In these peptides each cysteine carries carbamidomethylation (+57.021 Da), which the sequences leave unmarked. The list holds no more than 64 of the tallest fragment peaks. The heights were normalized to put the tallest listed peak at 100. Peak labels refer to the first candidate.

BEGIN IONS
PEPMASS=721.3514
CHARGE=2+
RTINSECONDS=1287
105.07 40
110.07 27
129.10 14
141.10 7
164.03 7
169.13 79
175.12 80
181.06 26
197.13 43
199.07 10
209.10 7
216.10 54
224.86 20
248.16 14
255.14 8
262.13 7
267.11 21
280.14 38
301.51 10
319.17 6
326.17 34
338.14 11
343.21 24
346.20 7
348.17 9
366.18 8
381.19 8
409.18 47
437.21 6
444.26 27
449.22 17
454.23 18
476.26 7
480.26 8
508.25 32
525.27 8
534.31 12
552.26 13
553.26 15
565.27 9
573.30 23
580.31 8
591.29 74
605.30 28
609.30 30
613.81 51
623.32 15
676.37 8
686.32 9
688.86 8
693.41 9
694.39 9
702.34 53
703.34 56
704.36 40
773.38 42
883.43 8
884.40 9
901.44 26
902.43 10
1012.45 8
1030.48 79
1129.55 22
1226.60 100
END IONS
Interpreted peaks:
1226.60: y11
175.12: y1
169.13: internal PV-CO
1030.48: y9
216.10: b2
702.34: y6
613.81: y11++
197.13: internal PV
773.38: y7
326.17: internal PVE
444.26: y4
901.44: y8
343.21: y3
573.30: y5
1129.55: y10
454.23: internal QPVE
199.07: b2-NH3
565.27: y10++
525.27: internal PVEQA
883.43: y8-H2O
Best match: SQPVEQAEETPAR
Certainty: 99%
Not ruled out: none found
Mods: none; Calculated mass: 1440.6845 Da; Precursor mass error: +2.6 ppm; Matched intensity: 50%; Bonds covered: 10 of 12; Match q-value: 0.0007; Termini: one end was not made by the enzyme

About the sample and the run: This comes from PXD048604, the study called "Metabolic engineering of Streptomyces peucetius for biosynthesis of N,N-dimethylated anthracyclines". Species sampled: Streptomyces peucetius subsp. caesius. The enzyme used for digestion was trypsin. Instrument: Q Exactive HF; fragmentation: HCD.